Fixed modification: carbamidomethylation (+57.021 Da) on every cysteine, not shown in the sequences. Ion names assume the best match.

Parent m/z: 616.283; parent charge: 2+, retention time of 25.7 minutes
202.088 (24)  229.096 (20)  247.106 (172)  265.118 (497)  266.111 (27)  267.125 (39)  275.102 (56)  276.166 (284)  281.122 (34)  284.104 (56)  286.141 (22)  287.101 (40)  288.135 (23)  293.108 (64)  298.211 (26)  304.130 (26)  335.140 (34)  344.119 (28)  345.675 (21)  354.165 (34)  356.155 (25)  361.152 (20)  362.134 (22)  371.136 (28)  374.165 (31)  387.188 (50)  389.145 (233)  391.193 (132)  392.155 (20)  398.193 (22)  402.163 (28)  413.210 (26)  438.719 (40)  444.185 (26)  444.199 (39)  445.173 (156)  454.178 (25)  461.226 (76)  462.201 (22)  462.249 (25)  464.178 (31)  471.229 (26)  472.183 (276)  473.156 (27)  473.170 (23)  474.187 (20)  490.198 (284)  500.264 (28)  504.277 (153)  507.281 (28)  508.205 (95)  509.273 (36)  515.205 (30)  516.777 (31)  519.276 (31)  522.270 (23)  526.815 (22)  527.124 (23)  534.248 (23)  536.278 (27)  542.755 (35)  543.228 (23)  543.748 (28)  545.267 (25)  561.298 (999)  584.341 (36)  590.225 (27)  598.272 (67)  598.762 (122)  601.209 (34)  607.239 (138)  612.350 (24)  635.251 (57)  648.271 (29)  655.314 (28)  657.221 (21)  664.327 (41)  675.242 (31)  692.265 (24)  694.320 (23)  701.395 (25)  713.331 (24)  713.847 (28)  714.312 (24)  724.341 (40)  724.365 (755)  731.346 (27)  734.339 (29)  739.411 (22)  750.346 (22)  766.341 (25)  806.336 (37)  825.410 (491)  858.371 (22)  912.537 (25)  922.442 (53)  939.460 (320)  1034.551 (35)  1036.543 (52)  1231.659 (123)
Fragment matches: 276.166 y2 | 391.193 y3 | 504.277 y4 | 561.298 y5 | 724.365 y6 | 825.410 y7 | 413.210 y7++ | 939.460 y8 | 293.108 b2 | 508.205 b4 | 374.165 y3-NH3 | 354.165 y6-NH3++ | 922.442 y8-NH3 | 461.226 y8-H2O++ | 542.755 y9-H2O++ | 275.102 b2-H2O | 389.145 b3-H2O | 490.198 b4-H2O | 265.118 a2 | 286.141 int(GLD) | 387.188 int(GLDT)
Best match: EYNTYGLDTR, almost certain, 99%
Formula: C53H78N14O20 | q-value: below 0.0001 | Species: Caulobacter vibrioides | Measured neutral mass: 1230.551 Da

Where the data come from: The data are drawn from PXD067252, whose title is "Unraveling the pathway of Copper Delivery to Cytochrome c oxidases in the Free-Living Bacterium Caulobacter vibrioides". Taxon: Caulobacter vibrioides NA1000. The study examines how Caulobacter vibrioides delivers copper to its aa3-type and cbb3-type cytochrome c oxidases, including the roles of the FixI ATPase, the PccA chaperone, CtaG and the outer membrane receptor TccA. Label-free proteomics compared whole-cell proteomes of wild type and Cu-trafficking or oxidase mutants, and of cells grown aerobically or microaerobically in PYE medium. The sample: strain: NA1000; material: whole cells. The protease used was trypsin. Measurements were performed with timsTOF Pro as the instrument.